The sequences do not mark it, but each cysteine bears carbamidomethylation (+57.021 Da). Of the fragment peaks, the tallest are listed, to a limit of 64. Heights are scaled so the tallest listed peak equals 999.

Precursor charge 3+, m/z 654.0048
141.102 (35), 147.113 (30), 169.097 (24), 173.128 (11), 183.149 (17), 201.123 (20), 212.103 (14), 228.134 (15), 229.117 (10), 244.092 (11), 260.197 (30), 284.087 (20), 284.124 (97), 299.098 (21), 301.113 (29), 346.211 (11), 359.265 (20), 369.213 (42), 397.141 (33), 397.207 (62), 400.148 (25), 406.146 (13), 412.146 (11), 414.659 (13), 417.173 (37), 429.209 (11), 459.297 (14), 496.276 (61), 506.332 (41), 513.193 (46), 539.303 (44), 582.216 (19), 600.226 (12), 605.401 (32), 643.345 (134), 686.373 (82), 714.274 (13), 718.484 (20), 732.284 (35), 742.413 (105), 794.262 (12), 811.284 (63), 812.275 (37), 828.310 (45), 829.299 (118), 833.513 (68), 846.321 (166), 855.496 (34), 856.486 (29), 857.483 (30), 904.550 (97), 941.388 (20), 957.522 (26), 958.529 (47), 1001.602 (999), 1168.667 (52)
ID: EGDQTSNNIPADIVFVLK
Confidence: 99%
Mods: none; Molecular formula: C86H138N22O30; Theoretical neutral mass: 1958.9949 Da; Precursor mass error: -1.2 ppm; Explained intensity: 76%; Bond coverage: 11 of 17; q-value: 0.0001; Species: Mus musculus; Measured neutral mass: 1958.993 Da; Residues the ladder does not order: E1-N7
Peak assignments: y(9) = 1001.60, b(8) = 846.32, internal PADIVF = 643.35, b(8)-17 = 829.30, internal PAD = 284.12, y(8) = 904.55, y(7) = 833.51, internal IPAD = 397.21, internal PADIV = 496.28, b(5)-18 = 513.19, b(8)-18 = 828.31, y(4) = 506.33, internal TSNN = 417.17, internal PA-28 = 141.10, b(7) = 732.28, y(5) = 605.40, y(1) = 147.11, y(2) = 260.20, internal GDQ = 301.11, internal PA = 169.10, y(3) = 359.27, b(3)-18 = 284.09, y(6) = 718.48, b(9)-18 = 941.39, internal DI-28 = 201.12, internal NI = 228.13, internal IVFV = 459.30, b(7)-18 = 714.27, b(6)-18 = 600.23, internal SNNI = 429.21, b(4)-18 = 412.15, internal DQ = 244.09, internal VFV = 346.21, internal DI = 229.12

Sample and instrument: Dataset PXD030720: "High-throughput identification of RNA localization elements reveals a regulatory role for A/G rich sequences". Species sampled: Mus musculus. The study identifies RNA sequence elements in mouse 3′ UTRs that direct transcripts to neurites, using a massively parallel reporter assay in neuronal cell lines. Proteins binding the identified localization elements were found by pull-down with desthiobiotinylated RNA probes from lysates of differentiated CAD or N2a cells, followed by LC-MS/MS. Digestion of the proteins employed trypsin. Instrument = Q Exactive HF. Where isotope peaks gave a fragment's charge, it was converted to its singly charged m/z.